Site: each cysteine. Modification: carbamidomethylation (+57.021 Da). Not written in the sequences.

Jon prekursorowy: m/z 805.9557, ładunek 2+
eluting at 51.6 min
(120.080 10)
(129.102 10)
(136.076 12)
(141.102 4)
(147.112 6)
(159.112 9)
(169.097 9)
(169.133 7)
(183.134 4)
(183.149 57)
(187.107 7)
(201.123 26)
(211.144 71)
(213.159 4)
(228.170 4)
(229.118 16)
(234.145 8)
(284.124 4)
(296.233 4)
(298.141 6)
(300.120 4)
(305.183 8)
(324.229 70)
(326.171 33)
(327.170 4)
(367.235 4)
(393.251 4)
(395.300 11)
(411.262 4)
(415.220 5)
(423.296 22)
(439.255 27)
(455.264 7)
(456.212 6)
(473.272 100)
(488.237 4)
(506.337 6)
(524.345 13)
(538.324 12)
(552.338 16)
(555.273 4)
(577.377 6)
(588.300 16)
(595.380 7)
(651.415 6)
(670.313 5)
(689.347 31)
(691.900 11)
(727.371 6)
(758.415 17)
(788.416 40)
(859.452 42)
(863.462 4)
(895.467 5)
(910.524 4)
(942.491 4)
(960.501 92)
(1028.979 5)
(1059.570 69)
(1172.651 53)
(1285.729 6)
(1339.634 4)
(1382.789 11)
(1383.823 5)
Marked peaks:
147.112  y1 +K
234.145  y2 +S
305.183  y3 +A
473.272  y5 +PA
588.300  y6 +D
689.347  y7 +T
788.416  y8 +V
859.452  y9 +A
960.501  y10 +T
1059.570  y11 +V
1172.651  y12 +L
1285.729  y13 +I
1382.789  y14 +P
691.900  y14++
229.118  b2 +DI
326.171  b3 +P
439.255  b4 +I
552.338  b5 +L
129.102  y1-H2O
455.264  y5-H2O
942.491  y10-H2O
201.123  a2
411.262  a4
524.345  a5
141.102  int. PA-CO
169.097  int. PA
183.149  int. IP-CO
211.144  int. IP
213.159  int. LV
284.124  int. DPA
324.229  int. IPI
423.296  int. PILV
595.380  int. PILVTA
First choice: DIPILVTAVTDPAASK [0.99]
Modified residues: none | Precursor mass error: +2.6 ppm | Backbone bonds with an ion: 13 of 15 | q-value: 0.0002 | Precursor neutral mass: 1609.897 Da

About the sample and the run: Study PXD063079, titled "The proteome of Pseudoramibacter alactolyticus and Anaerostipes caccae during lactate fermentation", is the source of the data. The study covers Anaerostipes caccae and Pseudoramibacter alactolyticus. The proteins had been digested by trypsin. The instrument in this experiment was Q Exactive; ions were fragmented by HCD.